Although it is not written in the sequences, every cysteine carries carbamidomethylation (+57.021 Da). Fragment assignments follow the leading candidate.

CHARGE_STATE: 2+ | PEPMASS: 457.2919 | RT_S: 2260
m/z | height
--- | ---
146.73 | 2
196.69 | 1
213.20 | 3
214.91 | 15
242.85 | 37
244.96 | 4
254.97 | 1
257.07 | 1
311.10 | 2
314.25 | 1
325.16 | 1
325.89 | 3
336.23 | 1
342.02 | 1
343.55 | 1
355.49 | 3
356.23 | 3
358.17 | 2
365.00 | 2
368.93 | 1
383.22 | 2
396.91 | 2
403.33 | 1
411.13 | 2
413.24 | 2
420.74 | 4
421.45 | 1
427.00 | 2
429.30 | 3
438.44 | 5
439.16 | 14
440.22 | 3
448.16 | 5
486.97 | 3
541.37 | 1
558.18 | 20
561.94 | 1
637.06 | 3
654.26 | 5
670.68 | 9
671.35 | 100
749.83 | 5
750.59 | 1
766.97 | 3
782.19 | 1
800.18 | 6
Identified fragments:
214.91 a2
242.85 b2
448.16 precursor-H2O 2+
486.97 y4
558.18 y5
637.06 b6-NH3
671.35 y6
800.18 y7
Candidate: LEIANILK (0.99)
Modified residues: none | Elemental formula: C42H76N10O12 | Matched intensity: 66% | Cleavages seen: 4 of 7 | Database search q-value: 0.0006 | Protein: Small ribosomal subunit protein uS8 (rpsH, A0A2T5IPA9) | Position in protein: 34-41 | Measured neutral mass: 912.569 Da | Order not fixed by the main ion series: N5-K8

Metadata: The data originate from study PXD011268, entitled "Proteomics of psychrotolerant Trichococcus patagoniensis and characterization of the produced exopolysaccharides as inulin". The specimen is from Trichococcus patagoniensis. Conditions of this sample: strain: DSM 18806T; material: cells; treatment: growth at 30 °C; extract: French press lysate, in-gel tryptic digest; fraction: gel slice d. The peptides come from proteins digested with trypsin. MS2 spectra: CID, acquired on LTQ Orbitrap. Expect fragment mass errors of up to 0.5 m/z.